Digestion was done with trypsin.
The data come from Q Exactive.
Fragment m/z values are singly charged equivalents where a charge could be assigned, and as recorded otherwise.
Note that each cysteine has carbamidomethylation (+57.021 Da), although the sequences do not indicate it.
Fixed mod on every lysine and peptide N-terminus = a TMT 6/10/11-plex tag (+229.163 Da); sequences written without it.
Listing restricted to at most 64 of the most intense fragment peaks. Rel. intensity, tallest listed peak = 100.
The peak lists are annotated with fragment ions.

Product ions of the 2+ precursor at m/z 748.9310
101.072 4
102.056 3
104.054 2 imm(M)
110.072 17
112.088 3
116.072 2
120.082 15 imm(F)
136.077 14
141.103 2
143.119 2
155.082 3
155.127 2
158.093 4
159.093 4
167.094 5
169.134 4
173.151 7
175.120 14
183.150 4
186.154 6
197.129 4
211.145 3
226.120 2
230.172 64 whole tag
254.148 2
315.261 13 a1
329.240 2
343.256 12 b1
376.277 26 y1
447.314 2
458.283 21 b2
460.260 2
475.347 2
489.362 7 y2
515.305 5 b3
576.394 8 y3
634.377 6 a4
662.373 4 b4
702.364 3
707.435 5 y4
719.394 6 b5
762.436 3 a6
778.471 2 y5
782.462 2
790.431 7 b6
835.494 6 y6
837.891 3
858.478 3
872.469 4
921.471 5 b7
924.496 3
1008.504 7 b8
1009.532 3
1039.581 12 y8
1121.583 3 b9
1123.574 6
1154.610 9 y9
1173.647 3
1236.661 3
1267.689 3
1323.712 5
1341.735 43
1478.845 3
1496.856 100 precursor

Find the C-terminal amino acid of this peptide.
That is lysine (K).

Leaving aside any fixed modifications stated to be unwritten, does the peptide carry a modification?
No, none.

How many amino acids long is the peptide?
The peptide has 10 residues.

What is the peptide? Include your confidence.
- IDGFGAMSLK 99%

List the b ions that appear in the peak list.
b1, b2, b3, b4, b5, b6, b7, b8 and b9.

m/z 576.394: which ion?
m/z 576.394 = y3; the last 3 residues (SLK), charge 1+.

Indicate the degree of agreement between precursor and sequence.
By calculation the m/z is 748.9310, which means an error of 0.0 ppm.

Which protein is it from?
Alkylphosphonate uptake (H16_B1008, Q0K2H5), residues 97 to 106.